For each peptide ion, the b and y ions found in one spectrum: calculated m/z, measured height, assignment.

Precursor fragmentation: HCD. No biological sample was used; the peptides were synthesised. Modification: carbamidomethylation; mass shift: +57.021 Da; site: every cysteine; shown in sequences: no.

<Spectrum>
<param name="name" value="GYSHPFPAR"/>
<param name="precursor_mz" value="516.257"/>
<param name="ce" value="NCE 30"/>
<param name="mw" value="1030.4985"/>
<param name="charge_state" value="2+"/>
<ions>
  <peak mz="175.119" intensity="7.47" ion="y1"/>
  <peak mz="221.092" intensity="3.27" ion="b2"/>
  <peak mz="294.169" intensity="2.53" ion="y5(2+)"/>
  <peak mz="308.124" intensity="1.40" ion="b3"/>
  <peak mz="343.209" intensity="5.80" ion="y3"/>
  <peak mz="362.698" intensity="15.49" ion="y6(2+)"/>
  <peak mz="406.214" intensity="9.92" ion="y7(2+)"/>
  <peak mz="429.201" intensity="0.63" ion="b8(2+)"/>
  <peak mz="445.183" intensity="14.77" ion="b4"/>
  <peak mz="487.746" intensity="2.20" ion="y8(2+)"/>
  <peak mz="490.277" intensity="4.43" ion="y4"/>
  <peak mz="542.236" intensity="0.99" ion="b5"/>
  <peak mz="587.330" intensity="100.00" ion="y5"/>
  <peak mz="689.304" intensity="2.25" ion="b6"/>
  <peak mz="724.389" intensity="4.47" ion="y6"/>
  <peak mz="811.421" intensity="6.57" ion="y7"/>
</ions>
</Spectrum>

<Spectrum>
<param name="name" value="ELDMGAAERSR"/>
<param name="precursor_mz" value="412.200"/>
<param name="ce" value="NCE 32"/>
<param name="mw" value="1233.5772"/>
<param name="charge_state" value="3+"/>
<ions>
  <peak mz="175.119" intensity="8.20" ion="y1"/>
  <peak mz="209.630" intensity="7.57" ion="y3(2+)"/>
  <peak mz="243.134" intensity="1.15" ion="b2"/>
  <peak mz="262.151" intensity="3.39" ion="y2"/>
  <peak mz="274.151" intensity="1.54" ion="y4(2+)"/>
  <peak mz="309.670" intensity="6.56" ion="y5(2+)"/>
  <peak mz="345.188" intensity="10.83" ion="y6(2+)"/>
  <peak mz="358.161" intensity="0.23" ion="b3"/>
  <peak mz="373.699" intensity="100.00" ion="y7(2+)"/>
  <peak mz="418.252" intensity="2.13" ion="y3"/>
  <peak mz="439.219" intensity="81.30" ion="y8(2+)"/>
  <peak mz="496.733" intensity="71.97" ion="y9(2+)"/>
  <peak mz="547.295" intensity="0.85" ion="y4"/>
  <peak mz="553.275" intensity="4.24" ion="y10(2+)"/>
  <peak mz="618.332" intensity="1.56" ion="y5"/>
  <peak mz="689.369" intensity="0.91" ion="y6"/>
  <peak mz="746.390" intensity="2.67" ion="y7"/>
</ions>
</Spectrum>

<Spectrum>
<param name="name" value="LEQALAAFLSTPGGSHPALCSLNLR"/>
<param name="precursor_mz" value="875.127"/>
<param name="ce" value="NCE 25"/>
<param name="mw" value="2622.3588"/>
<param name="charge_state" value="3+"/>
<ions>
  <peak mz="175.119" intensity="0.93" ion="y1"/>
  <peak mz="243.134" intensity="4.17" ion="b2"/>
  <peak mz="371.193" intensity="7.34" ion="b3"/>
  <peak mz="442.230" intensity="9.70" ion="b4"/>
  <peak mz="515.330" intensity="0.42" ion="y4"/>
  <peak mz="522.287" intensity="0.44" ion="y9(2+)"/>
  <peak mz="555.314" intensity="7.40" ion="b5"/>
  <peak mz="590.816" intensity="0.40" ion="y10(2+)"/>
  <peak mz="602.362" intensity="0.81" ion="y5"/>
  <peak mz="626.351" intensity="6.98" ion="b6"/>
  <peak mz="662.843" intensity="0.35" ion="y12(2+)"/>
  <peak mz="691.354" intensity="1.11" ion="y13(2+)"/>
  <peak mz="697.388" intensity="6.26" ion="b7"/>
  <peak mz="739.880" intensity="18.49" ion="y14(2+)"/>
  <peak mz="762.393" intensity="1.28" ion="y6"/>
  <peak mz="790.404" intensity="11.22" ion="y15(2+)"/>
  <peak mz="790.907" intensity="7.94" ion="b16(2+)"/>
  <peak mz="833.920" intensity="20.36" ion="y16(2+)"/>
  <peak mz="844.456" intensity="5.38" ion="b8"/>
  <peak mz="875.477" intensity="100.00" ion="y7"/>
  <peak mz="890.462" intensity="16.85" ion="y17(2+)"/>
  <peak mz="957.540" intensity="3.32" ion="b9"/>
  <peak mz="963.996" intensity="19.71" ion="y18(2+)"/>
  <peak mz="999.515" intensity="20.97" ion="y19(2+)"/>
  <peak mz="1035.033" intensity="23.14" ion="y20(2+)"/>
  <peak mz="1043.567" intensity="4.22" ion="y9"/>
  <peak mz="1044.572" intensity="2.73" ion="b10"/>
  <peak mz="1091.576" intensity="6.77" ion="y21(2+)"/>
  <peak mz="1127.094" intensity="3.61" ion="y22(2+)"/>
  <peak mz="1180.625" intensity="0.64" ion="y10"/>
  <peak mz="1191.123" intensity="1.86" ion="y23(2+)"/>
  <peak mz="1478.753" intensity="2.52" ion="y14"/>
</ions>
</Spectrum>

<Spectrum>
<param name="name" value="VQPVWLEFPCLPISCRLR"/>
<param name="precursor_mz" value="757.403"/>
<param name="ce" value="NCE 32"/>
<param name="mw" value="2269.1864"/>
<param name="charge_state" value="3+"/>
<ions>
  <peak mz="175.119" intensity="5.37" ion="y1"/>
  <peak mz="228.134" intensity="37.87" ion="b2"/>
  <peak mz="288.203" intensity="0.60" ion="y2"/>
  <peak mz="325.187" intensity="2.89" ion="b3"/>
  <peak mz="424.255" intensity="2.21" ion="b4"/>
  <peak mz="451.255" intensity="1.64" ion="y7(2+)"/>
  <peak mz="587.813" intensity="0.56" ion="y9(2+)"/>
  <peak mz="610.335" intensity="1.66" ion="b5"/>
  <peak mz="636.339" intensity="20.91" ion="y10(2+)"/>
  <peak mz="709.873" intensity="27.22" ion="y11(2+)"/>
  <peak mz="774.395" intensity="34.03" ion="y12(2+)"/>
  <peak mz="830.937" intensity="36.45" ion="y13(2+)"/>
  <peak mz="901.504" intensity="2.80" ion="y7"/>
  <peak mz="923.976" intensity="70.95" ion="y14(2+)"/>
  <peak mz="973.511" intensity="10.08" ion="y15(2+)"/>
  <peak mz="1022.037" intensity="100.00" ion="y16(2+)"/>
  <peak mz="1271.671" intensity="2.08" ion="y10"/>
</ions>
</Spectrum>

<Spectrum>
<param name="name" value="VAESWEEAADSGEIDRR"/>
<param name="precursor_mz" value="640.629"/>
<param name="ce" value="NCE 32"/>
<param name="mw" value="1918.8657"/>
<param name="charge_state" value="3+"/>
<ions>
  <peak mz="166.114" intensity="7.26" ion="y2(2+)"/>
  <peak mz="171.113" intensity="63.53" ion="b2"/>
  <peak mz="175.119" intensity="17.05" ion="y1"/>
  <peak mz="300.155" intensity="16.42" ion="b3"/>
  <peak mz="331.220" intensity="28.96" ion="y2"/>
  <peak mz="387.187" intensity="8.12" ion="b4"/>
  <peak mz="416.717" intensity="33.72" ion="y7(2+)"/>
  <peak mz="509.749" intensity="7.70" ion="y9(2+)"/>
  <peak mz="545.268" intensity="38.33" ion="y10(2+)"/>
  <peak mz="609.789" intensity="42.33" ion="y11(2+)"/>
  <peak mz="674.310" intensity="66.36" ion="y12(2+)"/>
  <peak mz="767.350" intensity="51.61" ion="y13(2+)"/>
  <peak mz="810.866" intensity="86.72" ion="y14(2+)"/>
  <peak mz="832.427" intensity="22.78" ion="y7"/>
  <peak mz="875.387" intensity="100.00" ion="y15(2+)"/>
  <peak mz="910.906" intensity="55.03" ion="y16(2+)"/>
</ions>
</Spectrum>

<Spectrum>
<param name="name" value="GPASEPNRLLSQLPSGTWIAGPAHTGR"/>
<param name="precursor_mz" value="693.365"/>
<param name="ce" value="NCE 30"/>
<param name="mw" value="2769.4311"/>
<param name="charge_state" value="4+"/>
<ions>
  <peak mz="155.081" intensity="27.08" ion="b2"/>
  <peak mz="175.119" intensity="2.62" ion="y1"/>
  <peak mz="226.119" intensity="18.09" ion="b3"/>
  <peak mz="232.140" intensity="4.09" ion="y2"/>
  <peak mz="235.627" intensity="3.24" ion="y4(2+)"/>
  <peak mz="313.151" intensity="6.60" ion="b4"/>
  <peak mz="319.672" intensity="12.98" ion="y6(2+)"/>
  <peak mz="333.188" intensity="9.19" ion="y3"/>
  <peak mz="348.183" intensity="15.00" ion="y7(2+)"/>
  <peak mz="383.701" intensity="12.54" ion="y8(2+)"/>
  <peak mz="440.243" intensity="6.38" ion="y9(2+)"/>
  <peak mz="442.193" intensity="11.16" ion="b5"/>
  <peak mz="461.741" intensity="4.68" ion="b9(2+)"/>
  <peak mz="469.909" intensity="20.32" ion="y14(3+)"/>
  <peak mz="470.247" intensity="26.61" ion="y4"/>
  <peak mz="507.604" intensity="2.00" ion="y15(3+)"/>
  <peak mz="518.283" intensity="8.87" ion="b10(2+)"/>
  <peak mz="533.283" intensity="6.75" ion="y10(2+)"/>
  <peak mz="541.284" intensity="3.81" ion="y5"/>
  <peak mz="561.799" intensity="5.14" ion="b11(2+)"/>
  <peak mz="583.807" intensity="3.23" ion="y11(2+)"/>
  <peak mz="612.318" intensity="6.52" ion="y12(2+)"/>
  <peak mz="625.828" intensity="15.12" ion="b12(2+)"/>
  <peak mz="638.337" intensity="36.18" ion="y6"/>
  <peak mz="655.834" intensity="7.42" ion="y13(2+)"/>
  <peak mz="682.370" intensity="11.76" ion="b13(2+)"/>
  <peak mz="695.358" intensity="94.34" ion="y7"/>
  <peak mz="704.360" intensity="100.00" ion="y14(2+)"/>
  <peak mz="760.902" intensity="10.64" ion="y15(2+)"/>
  <peak mz="766.395" intensity="98.29" ion="y8"/>
  <peak mz="774.412" intensity="1.18" ion="b15(2+)"/>
  <peak mz="777.089" intensity="12.98" ion="y22(3+)"/>
  <peak mz="802.923" intensity="1.20" ion="b16(2+)"/>
  <peak mz="820.103" intensity="1.16" ion="y23(3+)"/>
  <peak mz="824.931" intensity="3.30" ion="y16(2+)"/>
  <peak mz="849.114" intensity="3.49" ion="y24(3+)"/>
  <peak mz="853.447" intensity="7.63" ion="b17(2+)"/>
  <peak mz="868.447" intensity="3.96" ion="y17(2+)"/>
  <peak mz="872.793" intensity="3.84" ion="y25(3+)"/>
  <peak mz="879.480" intensity="34.25" ion="y9"/>
  <peak mz="946.487" intensity="2.13" ion="b18(2+)"/>
  <peak mz="1035.558" intensity="9.11" ion="b10"/>
  <peak mz="1065.559" intensity="13.22" ion="y10"/>
  <peak mz="1122.590" intensity="5.29" ion="b11"/>
  <peak mz="1166.607" intensity="3.82" ion="y11"/>
  <peak mz="1223.628" intensity="3.95" ion="y12"/>
  <peak mz="1250.649" intensity="9.33" ion="b12"/>
  <peak mz="1310.660" intensity="4.48" ion="y13"/>
  <peak mz="1363.733" intensity="13.27" ion="b13"/>
  <peak mz="1407.713" intensity="9.28" ion="y14"/>
</ions>
</Spectrum>

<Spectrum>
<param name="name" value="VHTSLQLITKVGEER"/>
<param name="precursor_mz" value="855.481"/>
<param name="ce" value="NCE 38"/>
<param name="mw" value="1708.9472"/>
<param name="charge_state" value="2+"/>
<ions>
  <peak mz="175.119" intensity="38.13" ion="y1"/>
  <peak mz="237.135" intensity="100.00" ion="b2"/>
  <peak mz="304.162" intensity="25.00" ion="y2"/>
  <peak mz="338.182" intensity="13.78" ion="b3"/>
  <peak mz="589.294" intensity="12.10" ion="y5"/>
  <peak mz="717.389" intensity="14.93" ion="y6"/>
  <peak mz="779.441" intensity="9.93" ion="b7"/>
  <peak mz="818.437" intensity="31.13" ion="y7"/>
  <peak mz="931.521" intensity="26.88" ion="y8"/>
  <peak mz="1044.605" intensity="26.71" ion="y9"/>
  <peak mz="1172.663" intensity="24.54" ion="y10"/>
  <peak mz="1285.747" intensity="14.82" ion="y11"/>
  <peak mz="1372.779" intensity="26.05" ion="y12"/>
  <peak mz="1473.827" intensity="33.47" ion="y13"/>
</ions>
</Spectrum>

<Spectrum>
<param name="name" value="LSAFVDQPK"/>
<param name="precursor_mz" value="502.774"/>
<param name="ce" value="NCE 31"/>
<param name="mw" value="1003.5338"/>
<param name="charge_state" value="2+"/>
<ions>
  <peak mz="147.113" intensity="20.56" ion="y1"/>
  <peak mz="201.123" intensity="57.08" ion="b2"/>
  <peak mz="244.166" intensity="44.75" ion="y2"/>
  <peak mz="272.160" intensity="10.44" ion="b3"/>
  <peak mz="293.663" intensity="2.00" ion="y5(2+)"/>
  <peak mz="367.198" intensity="11.99" ion="y6(2+)"/>
  <peak mz="372.224" intensity="11.96" ion="y3"/>
  <peak mz="402.716" intensity="4.89" ion="y7(2+)"/>
  <peak mz="419.229" intensity="2.80" ion="b4"/>
  <peak mz="487.251" intensity="39.16" ion="y4"/>
  <peak mz="586.320" intensity="71.44" ion="y5"/>
  <peak mz="633.324" intensity="3.11" ion="b6"/>
  <peak mz="733.388" intensity="74.46" ion="y6"/>
  <peak mz="804.425" intensity="100.00" ion="y7"/>
  <peak mz="891.457" intensity="78.27" ion="y8"/>
</ions>
</Spectrum>

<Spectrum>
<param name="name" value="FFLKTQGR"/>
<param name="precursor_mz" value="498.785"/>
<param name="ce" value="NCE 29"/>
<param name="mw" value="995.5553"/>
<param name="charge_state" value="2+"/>
<ions>
  <peak mz="175.119" intensity="14.88" ion="y1"/>
  <peak mz="232.140" intensity="4.75" ion="y2"/>
  <peak mz="295.144" intensity="67.63" ion="b2"/>
  <peak mz="295.174" intensity="11.21" ion="y5(2+)"/>
  <peak mz="351.716" intensity="32.10" ion="y6(2+)"/>
  <peak mz="360.199" intensity="11.35" ion="y3"/>
  <peak mz="408.228" intensity="5.55" ion="b3"/>
  <peak mz="425.251" intensity="41.60" ion="y7(2+)"/>
  <peak mz="461.247" intensity="80.47" ion="y4"/>
  <peak mz="589.342" intensity="84.42" ion="y5"/>
  <peak mz="702.426" intensity="100.00" ion="y6"/>
  <peak mz="849.494" intensity="10.97" ion="y7"/>
</ions>
</Spectrum>